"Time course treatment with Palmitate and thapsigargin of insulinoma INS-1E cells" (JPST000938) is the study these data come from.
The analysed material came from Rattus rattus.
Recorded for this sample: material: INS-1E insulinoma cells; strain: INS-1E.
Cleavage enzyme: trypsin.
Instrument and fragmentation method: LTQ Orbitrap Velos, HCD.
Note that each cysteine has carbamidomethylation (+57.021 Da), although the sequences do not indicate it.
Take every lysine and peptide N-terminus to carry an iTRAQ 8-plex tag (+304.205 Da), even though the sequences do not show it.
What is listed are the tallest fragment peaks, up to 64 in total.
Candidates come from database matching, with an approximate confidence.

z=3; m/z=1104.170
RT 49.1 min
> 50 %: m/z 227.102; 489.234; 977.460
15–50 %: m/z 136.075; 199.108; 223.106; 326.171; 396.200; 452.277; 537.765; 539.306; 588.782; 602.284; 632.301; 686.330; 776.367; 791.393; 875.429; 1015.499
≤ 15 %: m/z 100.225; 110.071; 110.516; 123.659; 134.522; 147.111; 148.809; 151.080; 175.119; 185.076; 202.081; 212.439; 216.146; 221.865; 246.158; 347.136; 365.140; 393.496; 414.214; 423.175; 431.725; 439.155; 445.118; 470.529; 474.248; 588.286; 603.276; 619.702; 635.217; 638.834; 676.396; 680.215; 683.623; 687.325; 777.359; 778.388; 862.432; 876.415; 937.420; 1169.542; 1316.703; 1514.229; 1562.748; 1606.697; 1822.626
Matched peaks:
  175.12 y1
  246.16 y2
  474.25 y4
  632.30 y6
  776.37 y8
  875.43 y9
  452.28 b1
  539.31 b2
  676.40 b3
  791.39 b4
  396.20 b4(2+)
  862.43 b5
  431.73 b5(2+)
  977.46 b6
  489.23 b6(2+)
  537.77 b7(2+)
  602.28 b8(2+)
  1015.50 y11-64
  686.33 b10-18(2+)
  199.11 internal-PE-28
  202.08 internal-NS
  227.10 internal-PE
  326.17 internal-PEV
  347.14 internal-SYN-18
  365.14 internal-SYN
  423.18 internal-FAM(ox)G
  439.16 internal-HDAD
  110.07 imm. H
  136.08 imm. Y
  777.36 y8 isotope
Hits:
1. FSHDADPEVSYNSIFAM(ox)GM(ox)VGSGTNNAR: 99%
Elemental formula: C133[13C]7H212N39[15N]O49S2
Cleavages seen: 14 of 27
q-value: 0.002
Observed mass: 3309.488 Da